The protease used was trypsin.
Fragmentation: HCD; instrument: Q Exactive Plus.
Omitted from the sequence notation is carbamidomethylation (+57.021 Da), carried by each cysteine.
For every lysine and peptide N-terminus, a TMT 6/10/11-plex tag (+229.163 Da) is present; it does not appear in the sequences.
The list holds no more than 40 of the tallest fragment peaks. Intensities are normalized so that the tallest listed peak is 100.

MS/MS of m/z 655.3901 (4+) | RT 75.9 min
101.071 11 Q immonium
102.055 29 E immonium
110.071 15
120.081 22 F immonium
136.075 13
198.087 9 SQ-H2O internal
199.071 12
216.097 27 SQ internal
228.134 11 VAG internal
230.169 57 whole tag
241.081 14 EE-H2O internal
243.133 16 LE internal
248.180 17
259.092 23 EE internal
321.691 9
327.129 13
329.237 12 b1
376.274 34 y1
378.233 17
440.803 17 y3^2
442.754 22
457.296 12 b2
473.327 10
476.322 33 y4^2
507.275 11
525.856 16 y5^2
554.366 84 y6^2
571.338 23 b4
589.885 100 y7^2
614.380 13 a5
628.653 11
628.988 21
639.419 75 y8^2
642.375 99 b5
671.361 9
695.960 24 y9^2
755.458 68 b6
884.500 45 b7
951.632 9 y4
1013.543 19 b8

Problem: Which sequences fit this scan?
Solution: VQGGALEESQLVAGVAFKK - 0.99

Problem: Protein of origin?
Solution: T-complex protein 1 subunit eta (Cct7, P80313), residues 200 to 218.

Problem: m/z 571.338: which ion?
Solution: m/z 571.338: b4, the first 4 residues (VQGG), charge 1+.

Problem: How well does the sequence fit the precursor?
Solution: Calculated m/z: 655.3926; error: -3.8 ppm.